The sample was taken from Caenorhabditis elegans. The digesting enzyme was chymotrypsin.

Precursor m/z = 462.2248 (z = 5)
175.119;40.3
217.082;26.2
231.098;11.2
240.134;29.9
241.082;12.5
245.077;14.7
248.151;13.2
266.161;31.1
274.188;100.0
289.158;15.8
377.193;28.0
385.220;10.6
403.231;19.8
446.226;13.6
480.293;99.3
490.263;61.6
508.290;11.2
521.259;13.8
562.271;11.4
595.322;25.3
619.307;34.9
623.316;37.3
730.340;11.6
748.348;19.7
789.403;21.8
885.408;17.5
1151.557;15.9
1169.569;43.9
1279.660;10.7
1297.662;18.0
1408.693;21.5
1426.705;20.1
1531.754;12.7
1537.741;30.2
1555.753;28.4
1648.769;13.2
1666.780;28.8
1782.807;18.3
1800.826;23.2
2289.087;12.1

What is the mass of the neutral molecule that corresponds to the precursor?
A neutral mass of 2306.088 Da follows from (m/z − 1.00728) × 5.

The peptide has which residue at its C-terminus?
Arginine, written R.

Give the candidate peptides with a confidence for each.
HKELDEEEKQRHEESEVR
ID confidence: near certain, 99%

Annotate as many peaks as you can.
175.119 (y1); 274.188 (y2); 403.231 (y3); 490.263 (y4); 619.307 (y5); 748.348 (y6); 885.408 (y7); 521.259 (y8^2); 1169.569 (y9); 1297.662 (y10); 1426.705 (y11); 1555.753 (y12); 562.271 (y13^3); 266.161 (b2); 508.290 (b4); 623.316 (b5); 385.220 (y3-18); 730.340 (y6-18); 1151.557 (y9-18); 1279.660 (y10-18); 1408.693 (y11-18); 1537.741 (y12-18); 1666.780 (y13-18); 1782.807 (y14-17); 248.151 (b2-18); 377.193 (b3-18); 1800.826 (b14-17); 480.293 (a4); 595.322 (a5); 217.082 (int(ES)); 245.077 (int(DE))

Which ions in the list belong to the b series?
b2, b4 and b5.

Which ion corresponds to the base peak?
m/z 274.188 is assigned as y2, that is, the last 2 residues (VR), charge 1+.

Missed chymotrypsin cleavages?
1, on the C-terminal side of L4.